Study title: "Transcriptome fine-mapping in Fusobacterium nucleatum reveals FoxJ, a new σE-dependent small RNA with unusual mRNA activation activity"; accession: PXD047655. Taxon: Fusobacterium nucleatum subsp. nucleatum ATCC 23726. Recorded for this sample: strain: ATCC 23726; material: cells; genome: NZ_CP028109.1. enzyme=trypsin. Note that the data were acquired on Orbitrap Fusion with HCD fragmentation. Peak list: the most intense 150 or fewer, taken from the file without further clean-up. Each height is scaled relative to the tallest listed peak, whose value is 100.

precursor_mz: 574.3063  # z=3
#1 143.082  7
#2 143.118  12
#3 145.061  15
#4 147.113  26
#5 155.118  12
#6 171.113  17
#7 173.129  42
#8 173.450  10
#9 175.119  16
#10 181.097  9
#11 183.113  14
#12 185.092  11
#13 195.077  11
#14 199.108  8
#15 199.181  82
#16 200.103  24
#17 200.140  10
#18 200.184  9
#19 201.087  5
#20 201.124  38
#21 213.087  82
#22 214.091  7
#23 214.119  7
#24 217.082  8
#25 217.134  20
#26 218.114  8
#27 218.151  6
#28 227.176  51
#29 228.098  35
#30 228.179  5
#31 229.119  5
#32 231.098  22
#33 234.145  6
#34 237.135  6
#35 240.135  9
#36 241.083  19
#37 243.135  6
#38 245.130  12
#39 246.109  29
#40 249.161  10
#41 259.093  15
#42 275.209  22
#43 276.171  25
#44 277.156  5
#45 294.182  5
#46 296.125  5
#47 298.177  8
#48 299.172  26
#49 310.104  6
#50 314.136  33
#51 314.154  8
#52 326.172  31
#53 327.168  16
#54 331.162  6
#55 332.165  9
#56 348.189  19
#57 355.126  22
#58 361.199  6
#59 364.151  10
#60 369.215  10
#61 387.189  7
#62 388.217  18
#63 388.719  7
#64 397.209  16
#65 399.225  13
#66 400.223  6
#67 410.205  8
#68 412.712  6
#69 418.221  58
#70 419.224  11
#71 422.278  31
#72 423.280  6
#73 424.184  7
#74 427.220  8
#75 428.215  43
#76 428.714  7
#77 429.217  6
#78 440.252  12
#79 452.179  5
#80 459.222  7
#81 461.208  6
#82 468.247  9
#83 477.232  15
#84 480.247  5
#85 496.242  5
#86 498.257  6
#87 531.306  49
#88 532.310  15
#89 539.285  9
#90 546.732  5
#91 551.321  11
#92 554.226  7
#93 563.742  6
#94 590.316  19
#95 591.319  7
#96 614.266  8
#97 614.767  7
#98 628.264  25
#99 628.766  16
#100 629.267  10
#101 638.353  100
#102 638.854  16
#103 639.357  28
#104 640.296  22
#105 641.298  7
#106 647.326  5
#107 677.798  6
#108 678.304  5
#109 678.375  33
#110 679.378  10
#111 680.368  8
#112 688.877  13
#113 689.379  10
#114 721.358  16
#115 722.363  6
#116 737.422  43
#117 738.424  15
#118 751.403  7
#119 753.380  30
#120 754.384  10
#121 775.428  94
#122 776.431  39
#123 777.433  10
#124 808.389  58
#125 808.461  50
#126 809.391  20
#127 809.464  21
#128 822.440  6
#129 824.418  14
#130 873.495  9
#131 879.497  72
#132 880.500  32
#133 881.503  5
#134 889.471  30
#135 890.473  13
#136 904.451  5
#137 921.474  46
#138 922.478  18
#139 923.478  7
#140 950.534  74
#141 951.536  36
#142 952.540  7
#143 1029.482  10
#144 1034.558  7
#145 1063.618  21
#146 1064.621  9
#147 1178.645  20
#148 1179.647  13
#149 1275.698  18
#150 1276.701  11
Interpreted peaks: 147.113 is y1 +K | 275.209 is y2 +K | 422.278 is y3 +F | 551.321 is y4 +E | 638.353 is y5 +S | 737.422 is y6 +V | 369.215 is y6²⁺ | 808.461 is y7 +A | 879.497 is y8 +A | 440.252 is y8²⁺ | 950.534 is y9 +A | 1063.618 is y10 +I | 1178.645 is y11 +D | 1275.698 is y12 +P | 688.877 is y13²⁺ +T | 145.061 is b2 +SG | 246.109 is b3 +T | 680.368 is y13-NH3²⁺ | 228.098 is b3-H2O | 327.168 is b4-H2O | 428.215 is b5-H2O | 640.296 is b7-H2O | 753.380 is b8-H2O | 824.418 is b9-H2O | 218.114 is a3 | 214.119 is internal-AAA | 296.125 is internal-TPD-H2O | 298.177 is internal-VTP | 314.136 is internal-TPD | 326.172 is internal-PDI | 364.151 is internal-SEF | 387.189 is internal-AVSE | 397.209 is internal-PDIA | 399.225 is internal-TVTP | 427.220 is internal-TPDI | 468.247 is internal-PDIAA | 539.285 is internal-PDIAAA | 423.280 is y3+i | 429.217 is b5-H2O+i | 639.357 is y5+i | 641.298 is b7-H2O+i | 689.379 is y13²⁺+i | 738.424 is y6+i | 754.384 is b8-H2O+i | 809.464 is y7+i | 880.500 is y8+i | 881.503 is y8+2i | 951.536 is y9+i | 952.540 is y9+2i | 1064.621 is y10+i | 1179.647 is y11+i | 1276.701 is y12+i
Likeliest peptide: SGTVTPDIAAAVSEFKK [fairly high]
PTMs: none
Monoisotopic mass: 1719.9043 Da
Explained intensity: 41%
Bonds covered: 15 of 16
Protein: Large ribosomal subunit protein uL1 (rplA, Q8RHI3)
Protein's organism: Fusobacterium nucleatum
Measured neutral mass: 1719.897 Da
Order taken from the database: S1-G2